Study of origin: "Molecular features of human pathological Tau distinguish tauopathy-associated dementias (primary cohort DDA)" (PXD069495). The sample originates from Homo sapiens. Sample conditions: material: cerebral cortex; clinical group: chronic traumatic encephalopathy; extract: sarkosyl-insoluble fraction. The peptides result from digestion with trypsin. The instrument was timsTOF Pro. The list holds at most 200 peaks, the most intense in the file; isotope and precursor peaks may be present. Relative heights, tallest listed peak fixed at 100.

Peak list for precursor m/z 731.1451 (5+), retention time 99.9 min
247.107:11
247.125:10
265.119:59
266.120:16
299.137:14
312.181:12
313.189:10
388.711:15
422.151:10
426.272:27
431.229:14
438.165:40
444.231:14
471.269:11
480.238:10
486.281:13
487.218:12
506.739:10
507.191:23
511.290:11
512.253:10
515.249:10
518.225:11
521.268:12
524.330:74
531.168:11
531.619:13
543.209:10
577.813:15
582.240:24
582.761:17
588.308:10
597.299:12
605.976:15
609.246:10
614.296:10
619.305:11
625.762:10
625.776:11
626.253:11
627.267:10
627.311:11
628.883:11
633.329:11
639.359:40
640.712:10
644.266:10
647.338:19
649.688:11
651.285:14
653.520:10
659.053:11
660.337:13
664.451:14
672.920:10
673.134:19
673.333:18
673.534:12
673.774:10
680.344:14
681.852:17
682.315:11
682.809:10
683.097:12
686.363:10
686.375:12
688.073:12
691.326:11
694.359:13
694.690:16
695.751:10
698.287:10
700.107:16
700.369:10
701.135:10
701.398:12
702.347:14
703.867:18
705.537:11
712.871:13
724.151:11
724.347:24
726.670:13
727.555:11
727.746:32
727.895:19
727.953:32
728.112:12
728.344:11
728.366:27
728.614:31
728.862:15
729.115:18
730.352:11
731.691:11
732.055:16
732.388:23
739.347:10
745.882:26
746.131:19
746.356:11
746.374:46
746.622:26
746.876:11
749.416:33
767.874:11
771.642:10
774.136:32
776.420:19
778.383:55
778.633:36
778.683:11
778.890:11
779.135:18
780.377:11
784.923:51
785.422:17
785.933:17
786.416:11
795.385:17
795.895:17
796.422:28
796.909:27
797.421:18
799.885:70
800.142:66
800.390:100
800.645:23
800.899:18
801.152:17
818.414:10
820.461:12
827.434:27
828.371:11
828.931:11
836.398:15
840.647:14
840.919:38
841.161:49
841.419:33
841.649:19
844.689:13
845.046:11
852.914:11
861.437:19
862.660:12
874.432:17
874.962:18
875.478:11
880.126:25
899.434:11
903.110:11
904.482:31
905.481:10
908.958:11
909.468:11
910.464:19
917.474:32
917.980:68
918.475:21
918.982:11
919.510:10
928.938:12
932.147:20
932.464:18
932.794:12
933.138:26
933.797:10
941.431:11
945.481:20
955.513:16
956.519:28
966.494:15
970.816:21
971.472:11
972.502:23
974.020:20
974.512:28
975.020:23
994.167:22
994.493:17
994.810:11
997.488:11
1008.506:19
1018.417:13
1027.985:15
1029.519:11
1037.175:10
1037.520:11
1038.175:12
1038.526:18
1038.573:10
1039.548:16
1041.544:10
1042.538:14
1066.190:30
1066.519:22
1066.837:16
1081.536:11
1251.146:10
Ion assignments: a2 at 265.119 | a2+i at 266.120 | y2 at 312.181 | y6^2 at 388.711 | y10^3 at 431.229 | b3-H2O at 438.165 | y7-NH3^2 at 444.231 | y8^2 at 521.268 | y4 at 524.330 | b4 at 543.209 | y9^2 at 577.813 | y5 at 639.359 | y16^3 at 649.688 | y11-H2O^2 at 694.359 | precursor-H2O^5 at 727.555 | precursor-NH3^5 at 727.746 | precursor-NH3^5+i at 727.953 | y6 at 776.420 | y13^2 at 796.422 | y7 at 904.482 | y7+i at 905.481 | y15-NH3^2 at 908.958 | y15-NH3^2+i at 909.468 | y15^2 at 917.474 | y15^2+i at 917.980 | y15^2+2i at 918.475 | y15^2+3i at 918.982 | y23^3 at 932.147 | y16^2 at 974.020 | y25^3 at 994.167 | y17-NH3^2 at 1029.519 | y26^3 at 1037.175 | y8 at 1041.544 | y27^3 at 1066.190 | y27^3+i at 1066.519
Match: EYYSEADASHC(+71.04)IHQILESVNHIHQHDIVHR (confidence 0.90)
Mods: propionamide on C11; Elemental formula: C158H235N49O50S; Calculated monoisotopic mass: 3650.7073 Da; Precursor error: -5.0 ppm; Bonds covered: 15 of 29; Stretches of unproven order: E1-Y3, A6-D7, A8-Q14, L16-E17, S18-N20, I27-V28, H29-R30